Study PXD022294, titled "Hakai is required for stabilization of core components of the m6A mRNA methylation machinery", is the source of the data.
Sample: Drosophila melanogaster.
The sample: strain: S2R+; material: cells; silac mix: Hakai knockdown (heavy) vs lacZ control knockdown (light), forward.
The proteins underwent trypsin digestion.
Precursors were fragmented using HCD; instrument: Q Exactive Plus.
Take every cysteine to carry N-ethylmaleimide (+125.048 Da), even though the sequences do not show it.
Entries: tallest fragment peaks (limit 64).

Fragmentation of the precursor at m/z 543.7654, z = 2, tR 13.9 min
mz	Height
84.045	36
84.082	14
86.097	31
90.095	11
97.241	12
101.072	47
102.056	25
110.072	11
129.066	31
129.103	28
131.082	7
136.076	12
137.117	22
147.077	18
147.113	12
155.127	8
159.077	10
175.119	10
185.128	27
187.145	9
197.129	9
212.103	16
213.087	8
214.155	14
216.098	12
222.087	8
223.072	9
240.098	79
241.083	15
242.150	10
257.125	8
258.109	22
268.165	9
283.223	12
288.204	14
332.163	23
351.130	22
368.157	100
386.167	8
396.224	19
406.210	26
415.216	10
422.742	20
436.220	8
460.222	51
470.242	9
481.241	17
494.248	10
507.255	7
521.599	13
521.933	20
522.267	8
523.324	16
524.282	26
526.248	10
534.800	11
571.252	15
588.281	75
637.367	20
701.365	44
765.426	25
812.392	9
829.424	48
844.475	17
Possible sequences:
#1 EQQLQQM(ox)R(+10) - 0.99
Calculated monoisotopic mass: 1085.5163 Da; Precursor mass error: -0.1 ppm; Bonds covered: 6 of 7; Order not fixed by the main ion series: E1-Q2
Ion assignments: Imm-E-H2O 84.045; Imm-L/I 86.097; Imm-Q 101.072; a1 102.056; y1 185.128; int(QL-CO) 214.155; b2-H2O 240.098; b2-NH3 241.083; int(QL) 242.150; int(QQ) 257.125; b2 258.109; y2-CH4SO 268.165; y2 332.163; b3-H2O 368.157; b3 386.167; y3-CH4SO 396.224; y6++ 415.216; y3 460.222; b4-H2O 481.241; y4-CH4SO 524.282; y4-NH3 571.252; y4 588.281; y5-CH4SO 637.367; y5 701.365; y6-CH4SO 765.426; y6-NH3 812.392; y6 829.424